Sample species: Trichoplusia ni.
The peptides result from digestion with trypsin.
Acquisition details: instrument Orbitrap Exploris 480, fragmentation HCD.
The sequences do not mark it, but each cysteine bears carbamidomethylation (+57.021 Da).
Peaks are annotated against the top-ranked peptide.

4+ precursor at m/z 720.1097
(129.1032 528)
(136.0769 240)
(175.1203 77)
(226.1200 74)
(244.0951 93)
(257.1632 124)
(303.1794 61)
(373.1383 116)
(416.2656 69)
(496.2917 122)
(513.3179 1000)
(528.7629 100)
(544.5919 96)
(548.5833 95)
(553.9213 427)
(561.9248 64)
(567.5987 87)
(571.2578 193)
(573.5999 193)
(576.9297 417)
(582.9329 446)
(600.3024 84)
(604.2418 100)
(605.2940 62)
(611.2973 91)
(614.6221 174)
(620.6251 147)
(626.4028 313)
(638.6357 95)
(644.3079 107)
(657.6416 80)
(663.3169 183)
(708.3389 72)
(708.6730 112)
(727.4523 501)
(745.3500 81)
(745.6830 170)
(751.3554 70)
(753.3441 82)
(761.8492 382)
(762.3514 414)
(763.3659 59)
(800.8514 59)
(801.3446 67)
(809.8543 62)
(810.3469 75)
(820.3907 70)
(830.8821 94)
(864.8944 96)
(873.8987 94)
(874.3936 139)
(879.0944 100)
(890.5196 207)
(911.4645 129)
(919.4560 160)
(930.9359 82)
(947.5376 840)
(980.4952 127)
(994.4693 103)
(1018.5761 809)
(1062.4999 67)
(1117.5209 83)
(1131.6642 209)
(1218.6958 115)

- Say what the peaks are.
  y1 +R at 175.1203; y2 +Q at 303.1794; y3 +L at 416.2656; y4 +P at 513.3179; y4++ at 257.1632; y5 +L at 626.4028; y6 +T at 727.4523; y7 +Y at 890.5196; y8 +G at 947.5376; y9 +A at 1018.5761; y10 +L at 1131.6642; y11 +S at 1218.6958; y16++ at 911.4645; b5 at 600.3024; b6 +Y at 763.3659; b7 +G at 820.3907; b8 +V at 919.4560; b9++ +H at 528.7629; b13++ at 761.8492; b14+++ +H at 553.9213; b15++ +S at 873.8987; b15+++ at 582.9329; b16+++ +L at 620.6251; b17+++ +A at 644.3079; b18++ +G at 994.4693; b18+++ at 663.3169; b20+++ +YT at 751.3554; y4-NH3 at 496.2917; b2-NH3 at 226.1200; b6-H2O at 745.3500; b13-NH3++ at 753.3441; b15-H2O++ at 864.8944; b20-H2O++ at 1117.5209; internal NE at 244.0951; internal NEE at 373.1383; Y immonium at 136.0769; b13++ M+1 at 762.3514; b15++ M+1 at 874.3936

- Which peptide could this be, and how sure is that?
  KNEEVYGVHSTYDHSLAGYTLPLQR
Probability: 0.99

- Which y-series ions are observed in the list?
  y1, y2, y3, y4, y5, y6, y7, y8, y9, y10, y11 and y16.